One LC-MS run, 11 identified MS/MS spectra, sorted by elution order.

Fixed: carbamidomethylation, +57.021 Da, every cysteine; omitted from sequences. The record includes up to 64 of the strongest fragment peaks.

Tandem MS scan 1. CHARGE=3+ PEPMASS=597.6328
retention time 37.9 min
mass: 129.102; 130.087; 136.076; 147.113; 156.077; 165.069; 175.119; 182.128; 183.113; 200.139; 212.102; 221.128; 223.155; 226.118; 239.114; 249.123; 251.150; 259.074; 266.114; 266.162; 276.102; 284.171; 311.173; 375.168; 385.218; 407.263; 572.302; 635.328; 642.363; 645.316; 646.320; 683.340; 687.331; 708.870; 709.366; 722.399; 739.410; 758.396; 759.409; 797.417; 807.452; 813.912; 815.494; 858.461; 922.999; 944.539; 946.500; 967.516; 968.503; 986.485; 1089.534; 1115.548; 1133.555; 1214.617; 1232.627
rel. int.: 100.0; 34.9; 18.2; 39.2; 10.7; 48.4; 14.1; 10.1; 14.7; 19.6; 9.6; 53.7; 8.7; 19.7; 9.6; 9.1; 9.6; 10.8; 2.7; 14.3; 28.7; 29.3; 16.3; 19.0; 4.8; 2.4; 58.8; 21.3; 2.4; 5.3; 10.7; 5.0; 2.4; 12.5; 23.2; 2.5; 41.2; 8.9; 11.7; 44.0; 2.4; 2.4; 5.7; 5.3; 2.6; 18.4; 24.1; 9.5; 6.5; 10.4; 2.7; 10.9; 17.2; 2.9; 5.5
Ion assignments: 147.113 y1 +K, 284.171 y2 +H, 385.218 y3 +T, 635.328 y11^2, 708.870 y12^2 +F, 758.396 y13^2 +V, 276.102 b2 +M[Oxidation]Q, 375.168 b3 +V, 129.102 y1-H2O, 130.087 y1-NH3, 266.162 y2-H2O, 813.912 y14-NH3^2, 212.102 b2-CH4SO, 259.074 b2-NH3, 311.173 b3-CH4SO
Assignment: M[Oxidation]QVFGVENRDTLTHK (probable)
Error: -0.9 ppm; Order taken from the database: M1-Q2, G5-L12

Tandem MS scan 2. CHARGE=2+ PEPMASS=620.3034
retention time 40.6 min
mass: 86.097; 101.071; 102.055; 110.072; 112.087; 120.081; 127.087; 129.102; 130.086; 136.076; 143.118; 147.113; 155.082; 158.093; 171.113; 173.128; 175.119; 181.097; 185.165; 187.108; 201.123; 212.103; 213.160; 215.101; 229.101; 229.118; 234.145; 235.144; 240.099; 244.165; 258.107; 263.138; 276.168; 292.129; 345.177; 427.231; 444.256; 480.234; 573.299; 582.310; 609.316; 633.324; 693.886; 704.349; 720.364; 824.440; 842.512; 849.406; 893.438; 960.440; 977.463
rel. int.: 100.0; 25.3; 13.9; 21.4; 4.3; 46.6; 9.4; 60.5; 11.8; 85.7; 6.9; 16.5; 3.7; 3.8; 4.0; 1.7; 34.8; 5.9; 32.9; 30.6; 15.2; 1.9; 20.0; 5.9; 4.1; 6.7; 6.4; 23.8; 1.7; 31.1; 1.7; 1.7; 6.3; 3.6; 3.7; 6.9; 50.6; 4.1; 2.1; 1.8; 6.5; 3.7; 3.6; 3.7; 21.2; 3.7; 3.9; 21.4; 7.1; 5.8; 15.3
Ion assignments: 175.119 y1 +R, 276.168 y2 +T, 444.256 y4 +PA, 573.299 y5 +E, 720.364 y6 +F, 849.406 y7 +E, 977.463 y8 +Q, 263.138 b2 +VY, 158.093 y1-NH3, 427.231 y4-NH3, 960.440 y8-NH3, 480.234 y8-H2O^2, 235.144 a2, 240.099 int QE-H2O, 258.107 int QE, 292.129 int YQ, 101.071 imm Q, 102.055 imm E, 112.087 imm R-NH3, 120.081 imm F, 136.076 imm Y
Assignment: VYQEFEPATR (secure)
Error: -0.7 ppm; Order taken from the database: V1-Y2, P7-A8

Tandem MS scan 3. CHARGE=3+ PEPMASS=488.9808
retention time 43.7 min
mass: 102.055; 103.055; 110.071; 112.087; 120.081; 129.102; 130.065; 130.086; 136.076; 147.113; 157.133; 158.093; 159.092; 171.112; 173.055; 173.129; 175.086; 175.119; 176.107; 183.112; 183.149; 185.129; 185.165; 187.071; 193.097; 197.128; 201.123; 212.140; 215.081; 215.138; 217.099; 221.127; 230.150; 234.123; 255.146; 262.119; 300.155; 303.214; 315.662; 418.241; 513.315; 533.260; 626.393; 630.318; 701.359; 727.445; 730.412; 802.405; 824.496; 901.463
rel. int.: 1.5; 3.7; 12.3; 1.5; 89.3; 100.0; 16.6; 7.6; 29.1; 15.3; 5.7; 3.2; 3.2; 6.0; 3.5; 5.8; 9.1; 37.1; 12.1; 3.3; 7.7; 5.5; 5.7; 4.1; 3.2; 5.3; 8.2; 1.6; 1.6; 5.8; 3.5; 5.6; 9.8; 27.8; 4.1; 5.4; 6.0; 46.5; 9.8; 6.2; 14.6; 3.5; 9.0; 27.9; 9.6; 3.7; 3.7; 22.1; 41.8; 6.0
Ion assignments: 175.119 y1 +R, 513.315 y5, 626.393 y6 +L, 727.445 y7 +T, 824.496 y8 +P, 158.093 y1-NH3, 255.146 y2-NH3, 112.087 imm R-NH3
Assignment: KVALTKPTLGLAPR (probable)
Error: +1.2 ppm; Order taken from the database: K1-K6, G10-P13
Likely interfering peptide: NFGEIVTAPDDKR [z=3] - 262.119 b2, 303.214 y2, 418.241 y3, 630.318 y5, 701.359 y6, 802.405 y7

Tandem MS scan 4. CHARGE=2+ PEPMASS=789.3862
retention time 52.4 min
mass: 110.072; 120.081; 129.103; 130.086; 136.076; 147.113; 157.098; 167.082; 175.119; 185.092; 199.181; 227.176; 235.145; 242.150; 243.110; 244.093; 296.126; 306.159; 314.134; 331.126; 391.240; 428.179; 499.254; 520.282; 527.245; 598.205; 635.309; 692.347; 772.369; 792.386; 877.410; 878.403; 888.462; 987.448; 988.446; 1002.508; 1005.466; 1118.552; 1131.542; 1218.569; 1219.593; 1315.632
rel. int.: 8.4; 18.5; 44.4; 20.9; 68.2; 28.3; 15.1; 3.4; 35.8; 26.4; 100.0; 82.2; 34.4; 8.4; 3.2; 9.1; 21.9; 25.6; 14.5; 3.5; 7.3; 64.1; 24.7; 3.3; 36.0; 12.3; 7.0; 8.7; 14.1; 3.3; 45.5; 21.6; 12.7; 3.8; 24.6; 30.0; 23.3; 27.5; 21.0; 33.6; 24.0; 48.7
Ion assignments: 175.119 y1 +R, 306.159 y2 +M, 635.309 y5 +VTE, 692.347 y6 +G, 888.462 y8 +VP, 1002.508 y9 +N, 1131.542 y10 +E, 1218.569 y11 +S, 1315.632 y12 +P, 772.369 y7-NH3, 235.145 a2, 296.126 int PSE-H2O, 314.134 int PSE, 331.126 int SEN, 428.179 int PSEN, 527.245 int PSENV, 136.076 imm Y
Assignment: VYPSENVPGVTEMR (secure)
Error: +1.5 ppm; Order taken from the database: V1-Y2, V7-P8, V10-E12

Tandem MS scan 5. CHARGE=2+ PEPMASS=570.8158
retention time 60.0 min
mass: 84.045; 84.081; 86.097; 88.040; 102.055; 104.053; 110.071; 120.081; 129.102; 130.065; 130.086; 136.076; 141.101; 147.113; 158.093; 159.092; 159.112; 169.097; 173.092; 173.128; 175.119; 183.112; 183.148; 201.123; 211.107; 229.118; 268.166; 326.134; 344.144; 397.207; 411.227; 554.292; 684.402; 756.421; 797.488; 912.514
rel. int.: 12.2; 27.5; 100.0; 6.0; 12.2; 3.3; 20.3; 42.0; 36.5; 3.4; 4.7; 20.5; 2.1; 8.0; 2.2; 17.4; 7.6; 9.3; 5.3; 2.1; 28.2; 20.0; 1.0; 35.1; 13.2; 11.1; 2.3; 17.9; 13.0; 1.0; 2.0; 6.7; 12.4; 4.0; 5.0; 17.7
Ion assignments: 175.119 y1 +R, 684.402 y6, 797.488 y7 +L, 912.514 y8 +D, 229.118 b2 +EV, 344.144 b3 +D, 158.093 y1-NH3, 554.292 y5-NH3, 211.107 b2-H2O, 326.134 b3-H2O, 102.055 a1, 201.123 a2, 141.101 int PA-CO, 169.097 int PA, 268.166 int PAV, 397.207 int PAVE, 84.045 imm E-H2O, 86.097 imm L/I, 88.040 imm D
Assignment: EVDLLPAVER (probable)
Error: -1.4 ppm; Order taken from the database: E1-V2, L5-E9

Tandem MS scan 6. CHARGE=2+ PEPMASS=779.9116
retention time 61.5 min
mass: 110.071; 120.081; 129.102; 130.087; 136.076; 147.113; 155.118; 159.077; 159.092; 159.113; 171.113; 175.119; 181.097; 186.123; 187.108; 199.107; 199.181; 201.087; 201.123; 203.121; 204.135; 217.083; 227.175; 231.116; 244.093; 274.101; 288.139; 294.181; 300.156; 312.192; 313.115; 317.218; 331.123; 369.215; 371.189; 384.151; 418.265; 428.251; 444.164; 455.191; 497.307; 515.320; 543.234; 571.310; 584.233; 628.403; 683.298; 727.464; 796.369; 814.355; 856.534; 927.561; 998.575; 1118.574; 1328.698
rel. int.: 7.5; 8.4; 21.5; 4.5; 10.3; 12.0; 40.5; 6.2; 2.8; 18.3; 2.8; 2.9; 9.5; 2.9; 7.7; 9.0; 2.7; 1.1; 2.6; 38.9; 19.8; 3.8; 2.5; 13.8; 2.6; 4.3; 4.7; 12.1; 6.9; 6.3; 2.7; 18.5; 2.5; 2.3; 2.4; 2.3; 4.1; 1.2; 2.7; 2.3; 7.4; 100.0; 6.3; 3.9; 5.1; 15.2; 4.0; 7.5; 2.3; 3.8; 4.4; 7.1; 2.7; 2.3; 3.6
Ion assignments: 147.113 y1 +K, 204.135 y2 +G, 317.218 y3 +I, 418.265 y4 +T, 515.320 y5 +P, 628.403 y6 +I, 727.464 y7 +V, 927.561 y9 +AE, 998.575 y10 +A, 1328.698 y14, 231.116 b2 +VM, 288.139 b3 +G, 129.102 y1-H2O, 130.087 y1-NH3, 186.123 y2-H2O, 187.108 y2-NH3, 497.307 y5-H2O, 814.355 b9-H2O, 203.121 a2, 159.077 int GT, 171.113 int IG, 181.097 int PT-H2O, 199.107 int PT, 201.087 int AE, 244.093 int GDA, 294.181 int IPT-H2O, 300.156 int AEV, 312.192 int IPT, 331.123 int GTGD, 369.215 int PTIG
Assignment: VMGTGDAAEVIPTIGK (secure)
Error: +0.9 ppm; Order taken from the database: V1-M2, T4-D6, A8-E9

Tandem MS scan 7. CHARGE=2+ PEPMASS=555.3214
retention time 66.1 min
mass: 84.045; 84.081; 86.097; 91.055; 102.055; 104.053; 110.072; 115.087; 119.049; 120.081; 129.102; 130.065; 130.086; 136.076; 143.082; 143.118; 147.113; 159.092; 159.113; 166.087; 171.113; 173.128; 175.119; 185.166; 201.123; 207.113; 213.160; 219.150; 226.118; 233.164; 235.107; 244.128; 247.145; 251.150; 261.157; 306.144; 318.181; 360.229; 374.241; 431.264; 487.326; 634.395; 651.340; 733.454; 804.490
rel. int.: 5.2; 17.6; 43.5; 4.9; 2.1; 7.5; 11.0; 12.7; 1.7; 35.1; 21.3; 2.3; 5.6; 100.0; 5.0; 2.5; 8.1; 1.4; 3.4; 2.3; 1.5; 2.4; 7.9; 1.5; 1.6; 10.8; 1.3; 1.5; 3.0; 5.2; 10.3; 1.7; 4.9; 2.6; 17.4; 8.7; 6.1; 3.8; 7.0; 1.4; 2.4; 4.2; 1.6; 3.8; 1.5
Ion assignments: 147.113 y1 +K, 261.157 y2 +N, 374.241 y3 +L, 487.326 y4 +L, 634.395 y5 +F, 733.454 y6 +V, 804.490 y7 +A, 143.082 b2 +AA, 306.144 b3 +Y, 129.102 y1-H2O, 130.086 y1-NH3, 244.128 y2-NH3, 115.087 a2, 143.118 int AV-CO, 171.113 int AV, 207.113 int AY-CO, 219.150 int VF-CO, 235.107 int AY, 247.145 int VF, 318.181 int AVF, 360.229 int VFL, 431.264 int AVFL, 84.081 imm K-NH3, 86.097 imm L/I, 120.081 imm F, 136.076 imm Y
Assignment: AAYAVFLLNK (secure)
Error: +0.1 ppm; Order taken from the database: none

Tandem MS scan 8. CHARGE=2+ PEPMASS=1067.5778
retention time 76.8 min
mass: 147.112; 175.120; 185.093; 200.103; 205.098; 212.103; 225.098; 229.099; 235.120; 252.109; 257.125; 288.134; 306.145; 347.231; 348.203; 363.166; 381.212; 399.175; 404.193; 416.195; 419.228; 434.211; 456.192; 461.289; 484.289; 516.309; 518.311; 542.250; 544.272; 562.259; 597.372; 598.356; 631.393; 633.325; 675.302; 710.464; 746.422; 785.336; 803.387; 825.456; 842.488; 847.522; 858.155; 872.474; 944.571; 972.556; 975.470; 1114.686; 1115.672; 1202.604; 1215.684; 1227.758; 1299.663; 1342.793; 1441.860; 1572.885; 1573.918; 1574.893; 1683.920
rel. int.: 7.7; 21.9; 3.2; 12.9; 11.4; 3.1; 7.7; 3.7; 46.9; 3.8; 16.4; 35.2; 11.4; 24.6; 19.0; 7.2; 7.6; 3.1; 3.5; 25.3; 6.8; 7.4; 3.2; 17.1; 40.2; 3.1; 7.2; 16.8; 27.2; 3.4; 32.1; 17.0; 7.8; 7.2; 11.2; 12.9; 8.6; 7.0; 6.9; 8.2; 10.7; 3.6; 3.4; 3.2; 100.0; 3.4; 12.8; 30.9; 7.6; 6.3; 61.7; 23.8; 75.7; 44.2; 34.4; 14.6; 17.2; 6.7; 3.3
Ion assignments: 147.112 y1 +K, 347.231 y3 +SL, 484.289 y4 +H, 597.372 y5 +I, 710.464 y6 +I, 847.522 y7 +H, 944.571 y8 +P, 1114.686 y10 +GL, 1227.758 y11 +L, 1342.793 y12 +D, 1441.860 y13 +V, 1572.885 y14 +M, 306.145 b3 +GTF, 363.166 b4 +G, 434.211 b5 +A, 562.259 b6 +Q, 1683.920 y15-NH3, 288.134 b3-H2O, 416.195 b5-H2O, 675.302 b7-H2O, 200.103 int AQ, 205.098 int FG, 225.098 int HS, 235.120 int PH, 257.125 int GAQ, 348.203 int LPH, 404.193 int FGAQ, 461.289 int LPHI
Assignment: GTFGAQMVDLGLPHIIHSLK (secure)
Error: +0.3 ppm; Order taken from the database: G1-F3, G11-L12, S18-L19

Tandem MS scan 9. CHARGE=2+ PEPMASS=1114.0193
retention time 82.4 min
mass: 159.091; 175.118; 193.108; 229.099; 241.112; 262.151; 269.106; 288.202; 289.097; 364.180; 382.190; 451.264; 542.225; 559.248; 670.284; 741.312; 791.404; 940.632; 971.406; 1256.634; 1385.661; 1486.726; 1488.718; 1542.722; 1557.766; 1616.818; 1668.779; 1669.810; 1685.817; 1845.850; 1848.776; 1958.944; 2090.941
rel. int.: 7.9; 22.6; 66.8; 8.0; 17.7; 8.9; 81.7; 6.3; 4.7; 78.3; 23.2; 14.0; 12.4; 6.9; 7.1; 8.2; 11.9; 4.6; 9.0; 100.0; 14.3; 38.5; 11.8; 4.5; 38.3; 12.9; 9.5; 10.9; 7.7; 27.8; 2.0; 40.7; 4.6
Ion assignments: 175.118 y1 +R, 288.202 y2 +I, 451.264 y3 +Y, 1256.634 y10, 1385.661 y11 +E, 1486.726 y12 +T, 1557.766 y13 +A, 1685.817 y14 +Q, 1845.850 y15 +C, 1958.944 y16 +L, 269.106 b2 +HM, 382.190 b3 +L, 542.225 b4 +C, 670.284 b5 +Q, 741.312 b6 +A, 971.406 b8 +TE, 1668.779 y14-NH3, 364.180 b3-H2O, 241.112 a2, 229.099 int PM, 289.097 int CQ
Assignment: HMLCQATEPMSTFLEYIR (secure)
Error: -1.4 ppm; Order taken from the database: H1-M2, P9-E15

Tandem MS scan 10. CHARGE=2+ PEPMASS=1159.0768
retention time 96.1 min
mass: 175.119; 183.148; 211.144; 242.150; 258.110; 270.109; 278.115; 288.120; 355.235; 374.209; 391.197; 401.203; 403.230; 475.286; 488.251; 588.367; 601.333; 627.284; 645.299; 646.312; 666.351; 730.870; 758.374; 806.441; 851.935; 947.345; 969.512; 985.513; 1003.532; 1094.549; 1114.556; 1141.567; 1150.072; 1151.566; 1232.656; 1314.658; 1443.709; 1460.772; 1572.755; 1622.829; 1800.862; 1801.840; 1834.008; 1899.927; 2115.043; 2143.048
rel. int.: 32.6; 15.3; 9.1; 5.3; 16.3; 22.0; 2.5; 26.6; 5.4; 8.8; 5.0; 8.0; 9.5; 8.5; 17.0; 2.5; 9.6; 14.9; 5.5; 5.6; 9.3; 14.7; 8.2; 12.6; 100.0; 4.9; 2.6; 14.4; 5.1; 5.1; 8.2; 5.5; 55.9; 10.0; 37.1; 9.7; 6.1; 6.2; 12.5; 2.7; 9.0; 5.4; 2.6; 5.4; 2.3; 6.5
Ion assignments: 175.119 y1 +R, 403.230 y3 +VE, 646.312 y5 +NE, 666.351 y11^2, 730.870 y12^2 +E, 851.935 y14^2 +LE, 1094.549 y19^2, 288.120 b3 +ESA, 401.203 b4 +I, 2143.048 b19, 985.513 y8-NH3, 1114.556 y9-NH3, 1314.658 y11-NH3, 1443.709 y12-NH3, 1572.755 y13-NH3, 1800.862 y15-NH3, 1899.927 y16-NH3, 270.109 b3-H2O, 2115.043 a19, 1150.072 precursor-H2O^2
Assignment: ESAIVDLEETVESLRNEVER (probable)
Error: -2.4 ppm; Order taken from the database: S2-A3, V5-D6, L7-E8, T10-R15, N16-E17, V18-E19

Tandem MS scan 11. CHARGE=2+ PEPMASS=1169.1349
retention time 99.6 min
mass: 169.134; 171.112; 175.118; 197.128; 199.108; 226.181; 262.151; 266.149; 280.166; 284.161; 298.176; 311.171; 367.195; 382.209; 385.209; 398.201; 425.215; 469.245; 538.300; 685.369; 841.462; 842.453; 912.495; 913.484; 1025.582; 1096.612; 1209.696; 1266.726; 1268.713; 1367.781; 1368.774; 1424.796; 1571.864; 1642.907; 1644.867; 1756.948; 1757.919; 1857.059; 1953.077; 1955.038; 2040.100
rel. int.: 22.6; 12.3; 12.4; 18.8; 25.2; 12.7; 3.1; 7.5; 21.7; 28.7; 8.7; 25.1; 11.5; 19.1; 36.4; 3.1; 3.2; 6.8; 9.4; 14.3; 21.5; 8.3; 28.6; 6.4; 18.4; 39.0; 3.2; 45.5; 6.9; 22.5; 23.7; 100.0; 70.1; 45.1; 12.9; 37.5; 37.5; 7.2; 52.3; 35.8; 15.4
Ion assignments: 175.118 y1 +R, 262.151 y2 +S, 425.215 y3 +Y, 538.300 y4 +L, 685.369 y5 +F, 841.462 y7 +GV, 912.495 y8 +A, 1025.582 y9 +L, 1096.612 y10 +A, 1209.696 y11 +I, 1266.726 y12 +G, 1367.781 y13 +T, 1424.796 y14 +G, 1571.864 y15 +F, 1642.907 y16 +A, 1756.948 y17 +N, 1953.077 y19 +PV, 2040.100 y20 +S, 199.108 b2 +TP, 298.176 b3 +V, 385.209 b4 +S, 913.484 b9, 280.166 b3-H2O, 367.195 b4-H2O, 171.112 a2, 169.134 int PV-CO, 197.128 int PV, 266.149 int PVS-H2O, 284.161 int PVS, 311.171 int PVN, 382.209 int PVNA, 1368.774 y13+i
Assignment: TPVSPVNAFGTGIALAGVFLYSR (secure)
Error: +1.0 ppm; Order taken from the database: T1-P2, P5-V6, G17-V18

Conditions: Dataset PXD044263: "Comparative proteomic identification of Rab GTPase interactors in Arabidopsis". Sample from Arabidopsis thaliana. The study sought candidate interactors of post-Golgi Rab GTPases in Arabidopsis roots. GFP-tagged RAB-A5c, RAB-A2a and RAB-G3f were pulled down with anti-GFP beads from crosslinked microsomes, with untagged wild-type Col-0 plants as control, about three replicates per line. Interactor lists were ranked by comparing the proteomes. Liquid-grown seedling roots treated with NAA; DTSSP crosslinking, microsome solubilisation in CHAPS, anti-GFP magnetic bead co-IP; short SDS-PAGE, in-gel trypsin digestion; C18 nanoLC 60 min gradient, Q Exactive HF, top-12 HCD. Sample details: strain: Col-0; material: roots; treatment: naphthyl acetic acid; dose: 5 µM; time: 3 days after treatment (17 days growth); medium: 0.3x Murashige and Skoog, 1% sucrose, liquid; extract: anti-GFP co-immunoprecipitation of crosslinked microsomes. The proteins were cleaved with trypsin.